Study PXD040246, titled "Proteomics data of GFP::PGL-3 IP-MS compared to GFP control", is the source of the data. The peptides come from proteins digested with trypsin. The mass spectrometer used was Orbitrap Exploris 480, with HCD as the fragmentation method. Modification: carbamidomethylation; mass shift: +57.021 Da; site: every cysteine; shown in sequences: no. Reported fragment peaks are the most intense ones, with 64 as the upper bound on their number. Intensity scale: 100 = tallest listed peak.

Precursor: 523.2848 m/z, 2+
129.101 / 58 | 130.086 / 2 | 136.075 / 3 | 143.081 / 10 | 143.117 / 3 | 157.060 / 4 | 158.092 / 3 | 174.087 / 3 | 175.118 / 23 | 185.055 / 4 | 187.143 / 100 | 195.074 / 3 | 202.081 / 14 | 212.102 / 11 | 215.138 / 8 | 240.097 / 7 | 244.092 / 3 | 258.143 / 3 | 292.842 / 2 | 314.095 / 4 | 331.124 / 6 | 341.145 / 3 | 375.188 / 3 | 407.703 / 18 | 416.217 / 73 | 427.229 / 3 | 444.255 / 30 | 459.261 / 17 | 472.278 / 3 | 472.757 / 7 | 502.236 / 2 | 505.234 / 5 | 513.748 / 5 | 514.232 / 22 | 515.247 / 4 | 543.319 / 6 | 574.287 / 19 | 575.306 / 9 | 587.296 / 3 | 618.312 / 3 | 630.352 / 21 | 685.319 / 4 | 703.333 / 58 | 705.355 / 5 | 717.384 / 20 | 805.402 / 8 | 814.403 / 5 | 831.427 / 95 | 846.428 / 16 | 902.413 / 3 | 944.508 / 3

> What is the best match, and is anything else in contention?
TIKEDNGIR 0.99

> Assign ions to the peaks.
{"187.14": "a2", "831.43": "y7", "416.22": "y7^2", "703.33": "y6", "175.12": "y1", "574.29": "y5", "407.70": "y7-NH3^2", "459.26": "y4", "215.14": "b2", "472.76": "y8^2", "814.40": "y7-NH3", "685.32": "y6-H2O", "587.30": "b5", "427.23": "b8-H2O^2", "258.14": "int. KE", "472.28": "b4", "944.51": "y8", "158.09": "y1-NH3"}

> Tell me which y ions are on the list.
y1, y4, y5, y6, y7 and y8.

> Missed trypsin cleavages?
missed=1; after K3.

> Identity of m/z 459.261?
m/z 459.261 is assigned as y4, that is, the last 4 residues (NGIR), charge 1+.

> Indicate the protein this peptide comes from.
Probable 3-ketoacyl-CoA thiolase (hadb-1, P34255), residues 248 to 256.